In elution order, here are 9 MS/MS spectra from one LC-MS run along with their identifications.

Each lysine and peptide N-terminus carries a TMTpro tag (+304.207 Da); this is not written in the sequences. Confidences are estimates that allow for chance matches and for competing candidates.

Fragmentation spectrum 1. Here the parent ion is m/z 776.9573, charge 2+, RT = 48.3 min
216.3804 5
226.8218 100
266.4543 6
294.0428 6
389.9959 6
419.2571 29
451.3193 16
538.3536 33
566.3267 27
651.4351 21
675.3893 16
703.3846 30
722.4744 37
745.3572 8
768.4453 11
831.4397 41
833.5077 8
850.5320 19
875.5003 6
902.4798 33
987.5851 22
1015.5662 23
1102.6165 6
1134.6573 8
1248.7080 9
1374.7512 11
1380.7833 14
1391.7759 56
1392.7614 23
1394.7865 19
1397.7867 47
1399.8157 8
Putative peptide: NFHQALSK
Est. probability: 99%
Neutral mass: 1551.900 Da
Annotation: 419.2571 = b1; 451.3193 = y1; 538.3536 = y2; 566.3267 = b2; 651.4351 = y3; 675.3893 = a3; 703.3846 = b3; 722.4744 = y4; 768.4453 = parent-17^2+; 831.4397 = b4; 833.5077 = y5-17; 850.5320 = y5; 902.4798 = b5; 987.5851 = y6; 1015.5662 = b6; 1134.6573 = y7

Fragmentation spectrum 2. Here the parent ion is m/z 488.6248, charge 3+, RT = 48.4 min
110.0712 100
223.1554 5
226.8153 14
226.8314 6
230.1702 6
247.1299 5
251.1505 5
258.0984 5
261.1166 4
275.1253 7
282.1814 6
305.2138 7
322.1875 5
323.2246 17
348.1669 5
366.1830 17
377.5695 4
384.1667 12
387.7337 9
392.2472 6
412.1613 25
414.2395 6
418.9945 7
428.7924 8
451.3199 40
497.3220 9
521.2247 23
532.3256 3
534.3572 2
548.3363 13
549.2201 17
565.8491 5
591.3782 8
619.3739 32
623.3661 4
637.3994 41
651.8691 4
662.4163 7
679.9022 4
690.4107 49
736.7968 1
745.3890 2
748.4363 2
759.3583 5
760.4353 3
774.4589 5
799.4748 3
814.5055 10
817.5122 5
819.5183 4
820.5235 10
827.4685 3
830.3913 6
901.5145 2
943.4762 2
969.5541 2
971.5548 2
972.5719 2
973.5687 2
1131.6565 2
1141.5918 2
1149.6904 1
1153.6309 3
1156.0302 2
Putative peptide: SVGAAHWK
Est. probability: 99%
Neutral mass: 1462.853 Da
Annotation: 110.0712 = imm(H); 305.2138 = intact tag; 387.7337 = y3^2+; 392.2472 = b1; 414.2395 = b6^2+; 451.3199 = y1; 548.3363 = b3; 591.3782 = a4; 619.3739 = b4; 637.3994 = y2; 662.4163 = a5; 690.4107 = b5; 774.4589 = y3; 799.4748 = a6; 827.4685 = b6

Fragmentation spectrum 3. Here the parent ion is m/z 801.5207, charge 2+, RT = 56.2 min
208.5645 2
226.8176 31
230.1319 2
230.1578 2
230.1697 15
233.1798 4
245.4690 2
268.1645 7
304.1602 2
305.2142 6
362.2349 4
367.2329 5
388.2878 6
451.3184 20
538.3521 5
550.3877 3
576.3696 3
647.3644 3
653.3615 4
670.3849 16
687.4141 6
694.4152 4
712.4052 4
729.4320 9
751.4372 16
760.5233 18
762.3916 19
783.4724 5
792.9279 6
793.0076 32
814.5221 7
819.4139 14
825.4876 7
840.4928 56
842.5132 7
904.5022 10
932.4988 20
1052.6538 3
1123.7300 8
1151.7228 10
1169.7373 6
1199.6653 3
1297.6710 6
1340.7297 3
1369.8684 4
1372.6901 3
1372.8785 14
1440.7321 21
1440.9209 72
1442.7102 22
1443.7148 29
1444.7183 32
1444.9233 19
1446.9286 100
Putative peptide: GPNRIPIVK
Est. probability: 98%
Neutral mass: 1601.027 Da
Annotation: 305.2142 = intact tag; 362.2349 = b1; 451.3184 = y1; 550.3877 = y2; 576.3696 = b8^2+; 712.4052 = b4-17; 729.4320 = b4; 760.5233 = y4; 793.0076 = parent-17^2+; 814.5221 = a5; 825.4876 = b5-17; 842.5132 = b5; 1052.6538 = b7; 1123.7300 = a8; 1151.7228 = b8

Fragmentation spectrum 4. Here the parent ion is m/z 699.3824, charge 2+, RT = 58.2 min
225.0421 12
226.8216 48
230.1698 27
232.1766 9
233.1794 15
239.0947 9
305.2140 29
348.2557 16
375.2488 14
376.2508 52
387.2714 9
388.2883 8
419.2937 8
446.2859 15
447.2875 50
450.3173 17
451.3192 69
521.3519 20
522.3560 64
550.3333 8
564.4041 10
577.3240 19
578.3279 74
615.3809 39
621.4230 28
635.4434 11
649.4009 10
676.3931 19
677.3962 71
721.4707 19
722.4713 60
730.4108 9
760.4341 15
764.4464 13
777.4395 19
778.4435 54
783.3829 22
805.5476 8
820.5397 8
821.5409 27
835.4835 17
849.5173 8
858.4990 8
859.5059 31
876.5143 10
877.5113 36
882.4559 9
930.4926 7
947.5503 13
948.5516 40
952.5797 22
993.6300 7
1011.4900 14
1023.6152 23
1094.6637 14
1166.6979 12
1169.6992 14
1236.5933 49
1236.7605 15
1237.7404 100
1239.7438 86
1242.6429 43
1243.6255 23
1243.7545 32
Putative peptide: YAEDVEIVR
Est. probability: 90%
Neutral mass: 1396.750 Da
Annotation: 305.2140 = intact tag; 387.2714 = y3; 615.3809 = y5; 730.4108 = y6; 783.3829 = b4; 882.4559 = b5; 930.4926 = y8; 1011.4900 = b6
Probably mixed in: AAMVTVAK (2+, m/z 699.93): 447.2875 = b2; 451.3192 = y1; 522.3560 = y2; 578.3279 = b3; 621.4230 = y3; 677.3962 = b4; 722.4713 = y4; 778.4435 = b5; 821.5409 = y5; 877.5113 = b6; 948.5516 = b7; 952.5797 = y6; 1023.6152 = y7

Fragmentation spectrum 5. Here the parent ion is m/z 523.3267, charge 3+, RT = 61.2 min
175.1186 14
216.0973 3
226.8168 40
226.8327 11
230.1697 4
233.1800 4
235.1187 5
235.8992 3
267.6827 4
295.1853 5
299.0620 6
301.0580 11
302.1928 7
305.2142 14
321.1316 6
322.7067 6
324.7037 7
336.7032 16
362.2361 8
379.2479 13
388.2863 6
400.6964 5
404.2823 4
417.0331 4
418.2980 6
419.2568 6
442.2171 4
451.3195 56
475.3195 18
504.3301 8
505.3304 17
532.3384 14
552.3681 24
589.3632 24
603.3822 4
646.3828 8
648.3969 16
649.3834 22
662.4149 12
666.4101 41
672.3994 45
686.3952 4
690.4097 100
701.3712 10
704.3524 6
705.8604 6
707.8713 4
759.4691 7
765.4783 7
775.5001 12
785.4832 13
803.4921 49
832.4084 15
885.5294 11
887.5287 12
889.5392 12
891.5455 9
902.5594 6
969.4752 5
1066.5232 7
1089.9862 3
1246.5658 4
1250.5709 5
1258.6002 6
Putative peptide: GLGGTLVNTK
Est. probability: 99%
Neutral mass: 1566.958 Da
Annotation: 216.0973 = int(NT); 267.6827 = y2-18^2+; 305.2142 = intact tag; 324.7037 = y3-18^2+; 362.2361 = b1; 451.3195 = y1; 475.3195 = b2; 532.3384 = b3; 552.3681 = y2; 589.3632 = b4; 648.3969 = y3-18; 649.3834 = y3-17; 662.4149 = a5; 666.4101 = y3; 672.3994 = b5-18; 690.4097 = b5; 765.4783 = y4; 775.5001 = a6; 785.4832 = b6-18; 803.4921 = b6; 902.5594 = b7
Probably mixed in: SIPHMLEHFR (3+, m/z 524.29): 175.1186 = y1; 505.3304 = b2; 701.3712 = y5; 832.4084 = y6; 969.4752 = y7; 1066.5232 = y8

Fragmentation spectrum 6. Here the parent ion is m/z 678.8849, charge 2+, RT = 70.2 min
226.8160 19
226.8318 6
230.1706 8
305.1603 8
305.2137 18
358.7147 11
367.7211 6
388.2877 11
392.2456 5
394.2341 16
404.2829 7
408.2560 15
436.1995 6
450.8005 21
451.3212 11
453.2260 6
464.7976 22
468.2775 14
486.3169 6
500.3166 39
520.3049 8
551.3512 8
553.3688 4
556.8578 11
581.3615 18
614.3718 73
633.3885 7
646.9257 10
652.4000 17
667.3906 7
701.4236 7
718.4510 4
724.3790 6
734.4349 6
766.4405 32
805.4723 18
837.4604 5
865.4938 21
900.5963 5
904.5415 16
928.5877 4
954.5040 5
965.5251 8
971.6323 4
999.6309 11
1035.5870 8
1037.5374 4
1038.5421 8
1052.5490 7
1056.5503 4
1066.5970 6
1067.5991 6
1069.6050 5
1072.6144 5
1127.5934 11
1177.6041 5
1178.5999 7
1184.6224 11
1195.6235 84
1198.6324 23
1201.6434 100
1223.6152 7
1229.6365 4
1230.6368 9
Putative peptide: SQITAVMFR
Est. probability: 90%
Neutral mass: 1355.755 Da
Annotation: 305.1603 = y2-17; 305.2137 = intact tag; 392.2456 = b1; 436.1995 = y3-17; 453.2260 = y3; 520.3049 = b2; 633.3885 = b3; 724.3790 = y6; 734.4349 = b4; 805.4723 = b5; 837.4604 = y7; 904.5415 = b6; 965.5251 = y8; 1035.5870 = b7

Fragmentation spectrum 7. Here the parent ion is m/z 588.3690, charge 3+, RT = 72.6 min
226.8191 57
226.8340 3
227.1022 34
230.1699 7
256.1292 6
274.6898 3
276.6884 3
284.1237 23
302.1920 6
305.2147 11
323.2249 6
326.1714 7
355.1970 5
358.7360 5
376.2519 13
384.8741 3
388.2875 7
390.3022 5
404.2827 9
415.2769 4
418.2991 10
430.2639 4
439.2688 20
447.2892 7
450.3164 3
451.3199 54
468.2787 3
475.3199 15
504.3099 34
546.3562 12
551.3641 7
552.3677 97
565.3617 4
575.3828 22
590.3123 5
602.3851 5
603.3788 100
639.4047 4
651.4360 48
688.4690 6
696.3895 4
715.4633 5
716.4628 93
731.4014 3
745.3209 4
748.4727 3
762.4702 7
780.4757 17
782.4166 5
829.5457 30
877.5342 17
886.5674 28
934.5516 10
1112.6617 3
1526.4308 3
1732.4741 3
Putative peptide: AAGVLLGPEVTK
Est. probability: 99%
Neutral mass: 1762.085 Da
Annotation: 227.1022 = int(PE); 276.6884 = y2^2+; 284.1237 = int(GPE); 305.2147 = intact tag; 326.1714 = int(PEV); 376.2519 = b1; 430.2639 = y5-18^2+; 439.2688 = y5^2+; 447.2892 = b2; 451.3199 = y1; 504.3099 = b3; 552.3677 = y2; 575.3828 = a4; 603.3788 = b4; 651.4360 = y3; 688.4690 = a5; 716.4628 = b5; 762.4702 = y4-18; 780.4757 = y4; 829.5457 = b6; 877.5342 = y5; 886.5674 = b7; 934.5516 = y6; 1112.6617 = b9

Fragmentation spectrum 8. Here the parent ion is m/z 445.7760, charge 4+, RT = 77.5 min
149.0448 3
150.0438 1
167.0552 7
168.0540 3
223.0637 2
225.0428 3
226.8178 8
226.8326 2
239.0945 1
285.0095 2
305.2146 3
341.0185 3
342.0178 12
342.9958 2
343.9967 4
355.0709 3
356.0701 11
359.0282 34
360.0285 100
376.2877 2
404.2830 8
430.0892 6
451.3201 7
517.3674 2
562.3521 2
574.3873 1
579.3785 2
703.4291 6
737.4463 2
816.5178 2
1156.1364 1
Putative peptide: VLGEIVQSAQK
Est. probability: 90%
Neutral mass: 1779.075 Da
Annotation: 305.2146 = intact tag; 376.2877 = a1; 404.2830 = b1; 451.3201 = y1; 517.3674 = b2; 562.3521 = y2-17; 574.3873 = b3; 579.3785 = y2; 703.4291 = b4; 737.4463 = y4; 816.5178 = b5

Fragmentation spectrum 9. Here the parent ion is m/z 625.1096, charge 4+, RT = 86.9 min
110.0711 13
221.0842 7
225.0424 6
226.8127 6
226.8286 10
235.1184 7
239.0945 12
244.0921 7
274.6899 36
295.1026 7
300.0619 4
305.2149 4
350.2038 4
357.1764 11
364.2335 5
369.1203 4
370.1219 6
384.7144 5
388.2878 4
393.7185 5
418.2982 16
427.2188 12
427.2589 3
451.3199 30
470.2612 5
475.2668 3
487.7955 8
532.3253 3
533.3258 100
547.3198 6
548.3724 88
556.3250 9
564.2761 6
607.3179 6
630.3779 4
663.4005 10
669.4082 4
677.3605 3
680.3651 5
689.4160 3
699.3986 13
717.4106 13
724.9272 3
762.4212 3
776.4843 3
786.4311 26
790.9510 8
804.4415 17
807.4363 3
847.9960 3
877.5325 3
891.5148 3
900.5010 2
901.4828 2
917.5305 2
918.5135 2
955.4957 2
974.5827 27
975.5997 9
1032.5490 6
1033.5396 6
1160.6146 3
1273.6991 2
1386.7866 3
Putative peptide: LDPSSLDQLLHPTLDPK
Est. probability: 99%
Neutral mass: 2496.409 Da
Annotation: 110.0711 = imm(H); 235.1184 = int(HP); 244.0921 = int(DQ); 274.6899 = y2^2+; 305.2149 = intact tag; 357.1764 = int(LDQ); 364.2335 = int(LLH); 418.2982 = b1; 427.2188 = int(PTLD); 451.3199 = y1; 470.2612 = int(LDQL); 487.7955 = y6^2+; 533.3258 = b2; 547.3198 = y7-18^2+; 548.3724 = y2; 556.3250 = y7^2+; 630.3779 = b3; 663.4005 = y3; 669.4082 = y9^2+; 689.4160 = a4; 699.3986 = b4-18; 717.4106 = b4; 724.9272 = y10-17^2+; 762.4212 = b11^2+; 776.4843 = y4; 786.4311 = b5-18; 790.9510 = y11^2+; 804.4415 = b5; 877.5325 = y5; 917.5305 = b6; 974.5827 = y6; 1032.5490 = b7; 1160.6146 = b8; 1273.6991 = b9; 1386.7866 = b10

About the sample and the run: Sample: Bdellovibrio bacteriovorus HD100. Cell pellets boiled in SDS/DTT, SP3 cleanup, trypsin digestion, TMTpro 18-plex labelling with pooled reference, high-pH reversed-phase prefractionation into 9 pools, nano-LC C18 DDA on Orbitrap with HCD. Sample conditions: strain: HD100 and K-12 MG1655; material: cell pellet; genotype: wild type; medium: Ca/HEPES buffer. Proteins were subjected to digestion with trypsin. Spectrometer: Orbitrap Fusion Lumos.